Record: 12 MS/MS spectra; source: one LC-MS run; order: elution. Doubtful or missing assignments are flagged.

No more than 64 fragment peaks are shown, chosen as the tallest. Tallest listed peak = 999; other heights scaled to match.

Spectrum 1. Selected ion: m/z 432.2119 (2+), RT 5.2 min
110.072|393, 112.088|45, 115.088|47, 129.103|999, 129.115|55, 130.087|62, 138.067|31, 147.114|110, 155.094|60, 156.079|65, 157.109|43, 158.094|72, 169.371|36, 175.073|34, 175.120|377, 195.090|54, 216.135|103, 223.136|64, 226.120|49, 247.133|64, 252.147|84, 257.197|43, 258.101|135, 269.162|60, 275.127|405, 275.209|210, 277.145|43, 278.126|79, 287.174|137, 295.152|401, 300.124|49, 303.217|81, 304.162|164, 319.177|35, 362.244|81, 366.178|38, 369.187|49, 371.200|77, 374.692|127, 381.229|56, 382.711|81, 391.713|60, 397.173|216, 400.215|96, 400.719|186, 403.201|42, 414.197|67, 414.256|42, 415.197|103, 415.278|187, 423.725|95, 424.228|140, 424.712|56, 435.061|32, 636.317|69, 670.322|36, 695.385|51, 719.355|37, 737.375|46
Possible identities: not identified

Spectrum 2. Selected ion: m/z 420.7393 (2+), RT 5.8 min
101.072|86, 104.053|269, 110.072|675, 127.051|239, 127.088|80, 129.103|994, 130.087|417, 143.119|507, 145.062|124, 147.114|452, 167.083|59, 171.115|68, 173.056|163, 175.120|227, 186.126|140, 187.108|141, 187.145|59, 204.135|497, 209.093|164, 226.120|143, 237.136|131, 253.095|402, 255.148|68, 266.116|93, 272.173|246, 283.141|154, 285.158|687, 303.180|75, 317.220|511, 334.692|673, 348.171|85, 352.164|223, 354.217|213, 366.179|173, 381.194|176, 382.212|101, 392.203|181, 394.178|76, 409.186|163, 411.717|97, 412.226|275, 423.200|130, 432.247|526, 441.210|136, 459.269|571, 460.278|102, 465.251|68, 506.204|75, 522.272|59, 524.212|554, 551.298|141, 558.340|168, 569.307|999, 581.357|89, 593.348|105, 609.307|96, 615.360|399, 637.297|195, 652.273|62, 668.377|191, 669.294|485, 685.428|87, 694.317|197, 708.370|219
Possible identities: none found
Seems to contain ions of: GDVHDLGK/2 at m/z 420.72, with y1 147.114, b2 173.056, y2 204.135, y3 317.220, b4 409.186, y4 432.247, b5 524.212, y5 569.307, b6 637.297, y6 668.377, b7 694.317

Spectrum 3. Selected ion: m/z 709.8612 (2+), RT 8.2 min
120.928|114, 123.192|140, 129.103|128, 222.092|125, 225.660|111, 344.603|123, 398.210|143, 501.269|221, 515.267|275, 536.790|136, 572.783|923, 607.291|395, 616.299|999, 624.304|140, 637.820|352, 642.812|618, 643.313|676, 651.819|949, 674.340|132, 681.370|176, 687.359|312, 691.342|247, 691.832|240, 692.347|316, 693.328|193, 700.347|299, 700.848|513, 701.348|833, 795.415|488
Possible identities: none found

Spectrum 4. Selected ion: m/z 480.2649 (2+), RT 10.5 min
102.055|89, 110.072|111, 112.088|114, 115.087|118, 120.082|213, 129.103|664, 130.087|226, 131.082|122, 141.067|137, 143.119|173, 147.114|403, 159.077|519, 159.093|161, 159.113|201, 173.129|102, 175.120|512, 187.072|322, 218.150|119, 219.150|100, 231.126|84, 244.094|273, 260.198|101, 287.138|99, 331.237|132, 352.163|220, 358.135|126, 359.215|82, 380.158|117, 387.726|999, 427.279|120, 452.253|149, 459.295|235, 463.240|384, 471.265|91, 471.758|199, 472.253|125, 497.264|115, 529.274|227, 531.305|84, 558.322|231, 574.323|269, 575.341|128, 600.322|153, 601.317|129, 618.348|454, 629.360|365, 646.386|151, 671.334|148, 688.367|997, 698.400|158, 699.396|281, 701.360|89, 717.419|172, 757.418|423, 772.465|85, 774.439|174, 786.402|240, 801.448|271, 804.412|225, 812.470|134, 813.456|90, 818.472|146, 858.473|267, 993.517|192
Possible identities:
1. TGAQGVADLK [65%]
What each peak is:
mz,ion
147.114,y1
260.198,y2
801.448,y8
858.473,y9
159.077,b2
129.103,y1-H2O
130.087,y1-NH3
141.067,b2-H2O
131.082,a2

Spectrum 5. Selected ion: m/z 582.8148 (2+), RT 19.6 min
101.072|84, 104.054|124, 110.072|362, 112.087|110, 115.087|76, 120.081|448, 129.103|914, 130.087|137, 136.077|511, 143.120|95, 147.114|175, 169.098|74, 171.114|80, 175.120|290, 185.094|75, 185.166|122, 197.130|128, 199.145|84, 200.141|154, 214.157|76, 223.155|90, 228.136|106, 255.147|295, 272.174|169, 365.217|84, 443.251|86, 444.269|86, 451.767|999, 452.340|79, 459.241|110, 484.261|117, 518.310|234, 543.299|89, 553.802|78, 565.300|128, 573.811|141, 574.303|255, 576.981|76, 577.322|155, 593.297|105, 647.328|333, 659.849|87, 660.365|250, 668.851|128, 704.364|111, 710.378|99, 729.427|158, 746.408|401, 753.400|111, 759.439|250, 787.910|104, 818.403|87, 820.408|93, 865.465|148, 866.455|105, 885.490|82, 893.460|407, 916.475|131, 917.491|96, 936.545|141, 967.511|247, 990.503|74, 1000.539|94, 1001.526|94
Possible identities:
1. FDRVEVFPR [70%]
What each peak is:
mz,ion
175.120,y1
272.174,y2
518.310,y4
451.767,y7 2+
647.328,b5
893.460,b7
990.503,b8
255.147,y2-NH3
885.490,y7-NH3
443.251,y7-NH3 2+
1000.539,y8-NH3
865.465,a7
573.811,parent-H2O 2+
574.303,parent-NH3 2+
112.087,imm(R-NH3)
120.081,imm(F)

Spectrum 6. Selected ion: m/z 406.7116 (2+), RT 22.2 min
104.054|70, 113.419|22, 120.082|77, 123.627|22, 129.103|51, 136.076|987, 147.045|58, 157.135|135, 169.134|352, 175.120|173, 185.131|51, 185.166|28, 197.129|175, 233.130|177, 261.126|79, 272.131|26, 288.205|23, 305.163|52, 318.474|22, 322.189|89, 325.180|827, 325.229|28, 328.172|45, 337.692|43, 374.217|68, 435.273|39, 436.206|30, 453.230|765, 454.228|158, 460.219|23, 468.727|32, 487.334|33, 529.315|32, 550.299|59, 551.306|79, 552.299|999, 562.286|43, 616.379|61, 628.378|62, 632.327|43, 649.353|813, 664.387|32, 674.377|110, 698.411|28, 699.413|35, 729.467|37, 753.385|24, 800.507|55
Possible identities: unidentified

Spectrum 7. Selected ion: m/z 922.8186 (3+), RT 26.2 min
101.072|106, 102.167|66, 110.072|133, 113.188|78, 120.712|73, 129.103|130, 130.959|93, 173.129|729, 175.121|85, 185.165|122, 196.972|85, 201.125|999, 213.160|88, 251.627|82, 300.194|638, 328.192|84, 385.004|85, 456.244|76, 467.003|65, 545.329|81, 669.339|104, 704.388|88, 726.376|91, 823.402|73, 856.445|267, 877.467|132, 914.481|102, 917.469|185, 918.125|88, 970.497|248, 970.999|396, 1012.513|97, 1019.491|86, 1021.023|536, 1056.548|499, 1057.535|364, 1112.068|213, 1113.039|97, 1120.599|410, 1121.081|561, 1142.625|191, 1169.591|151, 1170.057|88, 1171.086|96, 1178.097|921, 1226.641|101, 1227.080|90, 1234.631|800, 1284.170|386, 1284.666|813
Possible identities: not identified

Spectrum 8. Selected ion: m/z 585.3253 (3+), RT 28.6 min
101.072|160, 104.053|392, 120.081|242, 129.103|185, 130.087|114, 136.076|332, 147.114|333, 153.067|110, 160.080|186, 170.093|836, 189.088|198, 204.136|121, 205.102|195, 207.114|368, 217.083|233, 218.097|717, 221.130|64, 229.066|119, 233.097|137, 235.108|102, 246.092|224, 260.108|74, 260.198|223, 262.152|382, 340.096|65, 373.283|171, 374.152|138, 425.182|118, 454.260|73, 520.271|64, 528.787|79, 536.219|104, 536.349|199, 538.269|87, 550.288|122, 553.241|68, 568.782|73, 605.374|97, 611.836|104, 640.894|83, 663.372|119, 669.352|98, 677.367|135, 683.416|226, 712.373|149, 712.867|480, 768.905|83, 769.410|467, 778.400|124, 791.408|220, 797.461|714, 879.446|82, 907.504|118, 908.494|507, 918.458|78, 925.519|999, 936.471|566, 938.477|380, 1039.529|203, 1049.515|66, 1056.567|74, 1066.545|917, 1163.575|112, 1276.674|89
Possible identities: no confident match
Seems to contain ions of: NMQNFYLLK/2 at m/z 585.81, with y1 147.114, b2 246.092, y2 260.198, y3 373.283, b3 374.152, y5 683.416, y6 797.461, y7 925.519

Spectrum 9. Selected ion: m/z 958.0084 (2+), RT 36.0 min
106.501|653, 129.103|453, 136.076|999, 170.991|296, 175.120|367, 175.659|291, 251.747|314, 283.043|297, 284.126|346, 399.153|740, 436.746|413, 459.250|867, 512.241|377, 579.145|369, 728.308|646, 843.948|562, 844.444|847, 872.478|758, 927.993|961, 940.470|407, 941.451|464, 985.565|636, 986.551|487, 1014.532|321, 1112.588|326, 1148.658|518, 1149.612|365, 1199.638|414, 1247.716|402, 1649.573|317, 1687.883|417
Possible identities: no confident match

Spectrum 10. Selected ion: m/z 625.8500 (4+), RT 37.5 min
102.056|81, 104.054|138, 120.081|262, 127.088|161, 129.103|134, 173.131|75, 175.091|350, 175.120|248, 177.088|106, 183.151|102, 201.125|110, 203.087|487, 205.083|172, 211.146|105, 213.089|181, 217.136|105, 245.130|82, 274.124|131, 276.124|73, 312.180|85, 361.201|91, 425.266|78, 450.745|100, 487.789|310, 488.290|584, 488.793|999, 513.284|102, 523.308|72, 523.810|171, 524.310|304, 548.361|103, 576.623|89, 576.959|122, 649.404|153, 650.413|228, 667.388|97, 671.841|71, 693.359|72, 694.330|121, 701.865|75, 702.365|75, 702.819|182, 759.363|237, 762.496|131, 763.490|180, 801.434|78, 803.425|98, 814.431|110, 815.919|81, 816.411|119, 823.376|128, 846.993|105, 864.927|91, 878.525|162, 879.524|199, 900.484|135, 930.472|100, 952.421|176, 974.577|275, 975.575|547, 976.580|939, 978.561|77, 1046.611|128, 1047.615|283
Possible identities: not identified

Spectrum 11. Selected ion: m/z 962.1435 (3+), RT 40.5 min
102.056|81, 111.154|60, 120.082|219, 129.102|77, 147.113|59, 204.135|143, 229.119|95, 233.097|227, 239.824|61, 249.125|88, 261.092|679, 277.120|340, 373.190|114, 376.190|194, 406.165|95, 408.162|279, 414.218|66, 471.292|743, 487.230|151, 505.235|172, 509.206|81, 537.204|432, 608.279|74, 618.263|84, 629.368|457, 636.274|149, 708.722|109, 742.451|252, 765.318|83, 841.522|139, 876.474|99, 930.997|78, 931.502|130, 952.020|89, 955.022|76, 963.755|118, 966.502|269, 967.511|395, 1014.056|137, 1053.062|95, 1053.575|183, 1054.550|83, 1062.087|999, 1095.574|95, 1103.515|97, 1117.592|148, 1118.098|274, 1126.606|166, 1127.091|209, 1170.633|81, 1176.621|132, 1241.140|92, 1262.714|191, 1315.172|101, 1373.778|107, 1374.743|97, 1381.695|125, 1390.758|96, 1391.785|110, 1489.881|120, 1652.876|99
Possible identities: unidentified

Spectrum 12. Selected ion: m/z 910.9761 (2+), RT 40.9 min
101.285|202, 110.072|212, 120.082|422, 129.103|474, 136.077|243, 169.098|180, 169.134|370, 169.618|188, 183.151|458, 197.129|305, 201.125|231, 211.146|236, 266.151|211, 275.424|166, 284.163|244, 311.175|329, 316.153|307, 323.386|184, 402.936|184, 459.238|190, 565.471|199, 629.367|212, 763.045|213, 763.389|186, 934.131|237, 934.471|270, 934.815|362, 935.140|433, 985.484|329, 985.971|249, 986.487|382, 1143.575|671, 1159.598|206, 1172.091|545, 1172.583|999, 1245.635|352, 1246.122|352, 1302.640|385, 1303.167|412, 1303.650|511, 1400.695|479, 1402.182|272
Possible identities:
1. KTAMVFQQFALM[+15.9949]PHR [50%]
What each peak is:
mz,ion
1143.575,y9
934.471,b8
284.163,b3-NH3
459.238,b8-NH3 2+
110.072,imm(H)
120.082,imm(F)

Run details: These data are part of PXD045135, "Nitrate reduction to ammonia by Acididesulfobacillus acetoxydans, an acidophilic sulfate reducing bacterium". The sample under study is from Acididesulfobacillus acetoxydans. Sample conditions: strain: DSM 29876; material: cells; medium: anoxic basal medium with glycerol and yeast extract; time: mid-exponential phase; treatment: nitrate as electron acceptor (20 mM nitrate). enzyme=trypsin. Spectra from Orbitrap Exploris 480, fragmentation method HCD.